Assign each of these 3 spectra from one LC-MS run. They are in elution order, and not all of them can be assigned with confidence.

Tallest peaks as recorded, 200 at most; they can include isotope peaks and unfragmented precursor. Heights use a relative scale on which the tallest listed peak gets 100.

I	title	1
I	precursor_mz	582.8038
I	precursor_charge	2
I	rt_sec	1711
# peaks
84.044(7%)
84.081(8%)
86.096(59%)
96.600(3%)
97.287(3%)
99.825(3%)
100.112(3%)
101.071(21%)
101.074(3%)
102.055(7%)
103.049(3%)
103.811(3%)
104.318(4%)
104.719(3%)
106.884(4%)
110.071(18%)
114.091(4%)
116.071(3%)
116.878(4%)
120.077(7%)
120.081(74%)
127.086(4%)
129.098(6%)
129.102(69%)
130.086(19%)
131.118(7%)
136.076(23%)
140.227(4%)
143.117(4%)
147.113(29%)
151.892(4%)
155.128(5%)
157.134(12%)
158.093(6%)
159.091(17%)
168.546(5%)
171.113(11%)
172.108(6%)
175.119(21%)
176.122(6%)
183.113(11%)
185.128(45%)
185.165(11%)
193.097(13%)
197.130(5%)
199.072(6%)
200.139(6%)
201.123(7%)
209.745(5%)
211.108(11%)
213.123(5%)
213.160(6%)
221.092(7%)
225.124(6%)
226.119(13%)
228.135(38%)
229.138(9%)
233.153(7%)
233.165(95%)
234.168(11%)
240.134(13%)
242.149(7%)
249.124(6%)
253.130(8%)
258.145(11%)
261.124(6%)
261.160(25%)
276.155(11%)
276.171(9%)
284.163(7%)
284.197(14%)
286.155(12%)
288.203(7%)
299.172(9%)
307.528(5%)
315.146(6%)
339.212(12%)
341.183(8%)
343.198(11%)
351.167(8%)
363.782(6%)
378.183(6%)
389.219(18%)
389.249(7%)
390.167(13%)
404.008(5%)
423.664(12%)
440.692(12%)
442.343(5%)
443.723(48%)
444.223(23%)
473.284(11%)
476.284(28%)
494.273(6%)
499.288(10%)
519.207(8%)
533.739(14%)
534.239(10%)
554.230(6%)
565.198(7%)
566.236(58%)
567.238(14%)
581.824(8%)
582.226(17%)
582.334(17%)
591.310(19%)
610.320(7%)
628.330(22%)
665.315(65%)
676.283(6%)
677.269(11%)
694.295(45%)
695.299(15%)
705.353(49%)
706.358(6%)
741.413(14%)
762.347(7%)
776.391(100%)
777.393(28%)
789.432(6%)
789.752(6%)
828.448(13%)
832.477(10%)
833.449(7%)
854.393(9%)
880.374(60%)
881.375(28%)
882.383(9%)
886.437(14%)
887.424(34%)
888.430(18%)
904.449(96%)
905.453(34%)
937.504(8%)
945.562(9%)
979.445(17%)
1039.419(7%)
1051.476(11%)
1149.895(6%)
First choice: FLQANDSTLR
Certainty: almost certain
Alternatives: none
Precursor error: -0.4 ppm
Matched intensity: 39%
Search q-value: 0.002
Residues the ladder does not order: F1-L2
Identified fragments: 776.391 is y7, 904.449 is y8, 233.165 is a2, 120.081 is imm(F), 86.096 is imm(L/I), 705.353 is y6, 443.723 is y8-H2O^2+, 905.453 is y8 13C, 887.424 is y8-NH3, 476.284 is y4, 777.393 is y7 13C, 261.160 is b2, 444.223 is y8-H2O^2+ 13C, 175.119 is y1, 101.071 is imm(Q), 591.310 is y5, 888.430 is y8-NH3 13C, 389.219 is b3, 886.437 is y8-H2O, 234.168 is a2 13C, 84.044 is imm(Q-NH3), 389.249 is y3, 288.203 is y2, 706.358 is y6 13C, 176.122 is y1 13C, 158.093 is y1-NH3

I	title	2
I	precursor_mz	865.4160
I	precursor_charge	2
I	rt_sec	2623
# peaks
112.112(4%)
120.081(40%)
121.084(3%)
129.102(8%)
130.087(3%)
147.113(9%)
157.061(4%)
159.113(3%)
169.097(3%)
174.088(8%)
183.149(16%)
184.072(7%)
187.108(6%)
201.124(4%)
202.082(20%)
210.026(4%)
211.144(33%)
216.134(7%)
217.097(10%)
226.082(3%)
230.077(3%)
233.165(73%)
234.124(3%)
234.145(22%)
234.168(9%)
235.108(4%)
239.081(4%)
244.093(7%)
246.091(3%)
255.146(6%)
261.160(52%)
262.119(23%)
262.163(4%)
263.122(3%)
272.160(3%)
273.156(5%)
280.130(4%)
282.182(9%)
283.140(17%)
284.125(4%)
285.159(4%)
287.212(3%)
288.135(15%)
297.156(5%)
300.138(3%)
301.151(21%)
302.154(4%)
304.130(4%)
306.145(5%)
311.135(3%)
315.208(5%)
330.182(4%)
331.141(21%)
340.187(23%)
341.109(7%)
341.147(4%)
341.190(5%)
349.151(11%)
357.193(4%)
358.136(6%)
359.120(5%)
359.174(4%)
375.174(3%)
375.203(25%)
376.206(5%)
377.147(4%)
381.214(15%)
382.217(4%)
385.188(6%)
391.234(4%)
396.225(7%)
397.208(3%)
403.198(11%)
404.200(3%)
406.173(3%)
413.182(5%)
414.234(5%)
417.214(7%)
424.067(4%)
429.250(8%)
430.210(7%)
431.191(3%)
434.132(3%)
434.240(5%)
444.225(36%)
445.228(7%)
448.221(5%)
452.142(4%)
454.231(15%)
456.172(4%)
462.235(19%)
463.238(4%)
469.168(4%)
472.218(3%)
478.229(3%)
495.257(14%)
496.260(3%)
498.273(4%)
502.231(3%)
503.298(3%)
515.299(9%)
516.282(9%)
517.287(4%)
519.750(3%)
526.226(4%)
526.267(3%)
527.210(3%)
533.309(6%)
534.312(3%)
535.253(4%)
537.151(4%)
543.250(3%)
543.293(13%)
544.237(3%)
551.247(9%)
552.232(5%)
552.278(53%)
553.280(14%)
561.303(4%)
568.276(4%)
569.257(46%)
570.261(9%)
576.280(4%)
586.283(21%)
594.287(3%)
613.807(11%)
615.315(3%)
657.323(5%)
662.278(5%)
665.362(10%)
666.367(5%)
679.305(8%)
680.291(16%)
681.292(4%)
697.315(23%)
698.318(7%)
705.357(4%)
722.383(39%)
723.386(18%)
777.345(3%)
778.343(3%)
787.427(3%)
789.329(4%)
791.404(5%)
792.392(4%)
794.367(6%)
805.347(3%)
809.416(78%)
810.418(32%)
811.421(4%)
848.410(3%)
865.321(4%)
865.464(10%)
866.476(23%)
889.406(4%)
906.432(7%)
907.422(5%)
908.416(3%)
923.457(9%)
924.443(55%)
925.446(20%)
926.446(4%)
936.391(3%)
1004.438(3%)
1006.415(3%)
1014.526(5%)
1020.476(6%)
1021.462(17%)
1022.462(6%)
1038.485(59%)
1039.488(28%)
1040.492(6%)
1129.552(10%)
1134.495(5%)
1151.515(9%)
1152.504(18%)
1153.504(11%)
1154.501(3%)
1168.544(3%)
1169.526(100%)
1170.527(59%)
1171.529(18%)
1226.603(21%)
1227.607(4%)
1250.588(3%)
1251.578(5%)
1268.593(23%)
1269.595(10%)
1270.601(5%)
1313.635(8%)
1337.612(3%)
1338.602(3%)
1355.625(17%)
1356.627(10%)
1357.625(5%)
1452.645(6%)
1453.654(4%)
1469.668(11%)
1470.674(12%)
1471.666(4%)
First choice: LFNSVMNN(+0.98)SGLGNFSK
Certainty: highly likely
Alternatives: LFNSVMN(+0.98)NSGLGNFSK - less likely
The site of the modification is ambiguous.
Precursor error: +1.9 ppm
Matched intensity: 67%
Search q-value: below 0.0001
Residues the ladder does not order: L1-F2
Identified fragments under the best match: 1169.526 is y11, 809.416 is y8, 233.165 is a2, 1170.527 is y11 13C, 1038.485 is y10, 924.443 is y9, 552.278 is y5, 261.160 is b2, 120.081 is imm(F), 722.383 is y7, 444.225 is b4-H2O, 810.418 is y8 13C, 1039.488 is y10 13C, 375.203 is b3, 262.119 is int FN, 1268.593 is y12, 234.145 is y2, 301.151 is int NSV, 331.141 is int FNS-H2O, 925.446 is y9 13C, 202.082 is int NS, 462.235 is b4, 1152.504 is y11-NH3, 723.386 is y7 13C, 1171.529 is y11 13C2, 283.140 is int NSV-H2O, 1355.625 is y13, 1021.462 is y10-NH3, 381.214 is y3, 553.280 is y5 13C, 495.257 is y4, 543.293 is b5-H2O, 1470.674 is y14 13C, 1153.504 is y11-NH3 13C, 349.151 is int FNS, 1469.668 is y14, 1356.627 is y13 13C, 1269.595 is y12 13C, 665.362 is y6, 217.097 is int FS-H2O, 1151.515 is y11-H2O, 234.168 is a2 13C, 147.113 is y1, 129.102 is y1-H2O, 174.088 is int NS-CO, 184.072 is int NS-H2O, 906.432 is y9-H2O, 445.228 is b4-H2O 13C, 216.134 is y2-H2O, 533.309 is a5, 1452.645 is y14-NH3, 1022.462 is y10-NH3 13C, 1020.476 is y10-H2O, 1040.492 is y10 13C2, 187.108 is int SV, 791.404 is y8-H2O, 907.422 is y9-NH3, 376.206 is b3 13C, 1357.625 is y13 13C2, 1251.578 is y12-NH3, 1270.601 is y12 13C2, 434.240 is a4, 448.221 is int FNSV, 666.367 is y6 13C, 382.217 is y3 13C, 262.163 is b2 13C, 535.253 is y5-NH3, 1453.654 is y14-NH3 13C, 463.238 is b4 13C, 705.357 is y7-NH3, 561.303 is b5, 792.392 is y8-NH3, 357.193 is b3-H2O, 302.154 is int NSV 13C, 926.446 is y9 13C2, 235.108 is int FS, 811.421 is y8 13C2, 1471.666 is y14 13C2, 1154.501 is y11-NH3 13C2, 263.122 is int FN 13C, 159.113 is int SV-CO, 230.077 is int NN(+0.98), 1337.612 is y13-H2O, 121.084 is imm(F) 13C, 478.229 is y4-NH3, 234.124 is int FN-CO, 246.091 is int MN, 130.087 is y1-NH3, 169.097 is int SV-H2O, 1250.588 is y12-H2O, 496.260 is y4 13C, 519.750 is y10^2+, 406.173 is int GNFS, 534.312 is a5 13C

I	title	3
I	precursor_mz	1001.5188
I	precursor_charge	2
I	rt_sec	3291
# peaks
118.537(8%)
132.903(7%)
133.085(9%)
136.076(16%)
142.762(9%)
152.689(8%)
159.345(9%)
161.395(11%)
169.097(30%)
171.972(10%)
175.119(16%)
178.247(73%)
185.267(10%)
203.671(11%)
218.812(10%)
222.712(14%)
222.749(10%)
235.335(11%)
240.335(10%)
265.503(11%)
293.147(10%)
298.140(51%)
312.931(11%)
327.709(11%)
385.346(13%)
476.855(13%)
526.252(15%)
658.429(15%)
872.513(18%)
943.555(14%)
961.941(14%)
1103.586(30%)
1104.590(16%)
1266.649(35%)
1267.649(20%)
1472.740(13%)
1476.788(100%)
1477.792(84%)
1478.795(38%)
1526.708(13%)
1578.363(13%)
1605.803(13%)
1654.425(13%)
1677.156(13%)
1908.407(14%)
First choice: LDPAEPIYC(+57.02)AE(+14.02)AGSLLLR
Certainty: about even
Alternatives: none
Identified fragments: 1476.788 is y13, 1477.792 is y13 13C, 298.140 is int PAE, 1478.795 is y13 13C2, 1266.649 is y11, 1103.586 is y10, 1267.649 is y11 13C, 872.513 is y8, 1104.590 is y10 13C, 175.119 is y1, 136.076 is imm(Y), 658.429 is y6, 526.252 is b5, 943.555 is y9

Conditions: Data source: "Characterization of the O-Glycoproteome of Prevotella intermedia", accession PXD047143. The sample is from Prevotella intermedia ATCC 25611 = DSM 20706. The sample: strain: ATCC 25611. Enzyme used for proteolysis: trypsin. Which instrument? Orbitrap Fusion Lumos.